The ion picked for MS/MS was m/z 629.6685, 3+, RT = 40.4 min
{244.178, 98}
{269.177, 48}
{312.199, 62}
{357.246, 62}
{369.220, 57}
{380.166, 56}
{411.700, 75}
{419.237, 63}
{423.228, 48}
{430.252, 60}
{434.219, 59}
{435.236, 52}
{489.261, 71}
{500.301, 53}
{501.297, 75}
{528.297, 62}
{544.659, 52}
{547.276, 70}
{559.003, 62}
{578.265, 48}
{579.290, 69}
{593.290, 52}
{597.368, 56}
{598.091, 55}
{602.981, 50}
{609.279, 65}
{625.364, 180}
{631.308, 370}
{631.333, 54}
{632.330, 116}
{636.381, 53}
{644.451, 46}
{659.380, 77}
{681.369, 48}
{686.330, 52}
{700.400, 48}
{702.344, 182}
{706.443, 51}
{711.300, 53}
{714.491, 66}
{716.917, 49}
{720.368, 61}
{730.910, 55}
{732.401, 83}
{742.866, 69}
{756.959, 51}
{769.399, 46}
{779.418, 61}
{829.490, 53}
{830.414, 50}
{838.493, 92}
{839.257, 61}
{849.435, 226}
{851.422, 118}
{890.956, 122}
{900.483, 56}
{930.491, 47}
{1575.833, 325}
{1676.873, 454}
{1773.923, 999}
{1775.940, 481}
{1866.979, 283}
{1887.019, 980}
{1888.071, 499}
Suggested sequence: LPTDVVVADKFAPDANSK, probability 90%
Chemical formula: C84H135N21O28
Precursor error: +2.7 ppm
Share of listed intensity explained: 48%
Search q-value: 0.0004
Protein: Phosphoglycerate kinase 1, chloroplastic (PGK1, Q9LD57)
Species: Arabidopsis thaliana
Residues whose order the peaks leave open: V7-D9, K10-F11, P13-D14, A15-K18
Fragment ions:
312.20  b3
419.24  y4
489.26  y9 2+
597.37  a6
625.36  b6
631.31  y6
681.37  y13 2+
702.34  y7
730.91  y14 2+
779.42  y15-H2O 2+
830.41  y16-NH3 2+
1575.83  y15
1676.87  y16
1773.92  y17
1887.02  precursor

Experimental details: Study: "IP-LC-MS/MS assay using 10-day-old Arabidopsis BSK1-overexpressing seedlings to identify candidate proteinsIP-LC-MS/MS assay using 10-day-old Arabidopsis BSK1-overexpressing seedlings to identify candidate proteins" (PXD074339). The sample is from Arabidopsis thaliana. The sample: material: seedlings; time: 10 days; extract: anti-GFP immunoprecipitation. Enzymatic digestion was performed using trypsin. Fragmentation: CID; instrument: timsTOF Pro.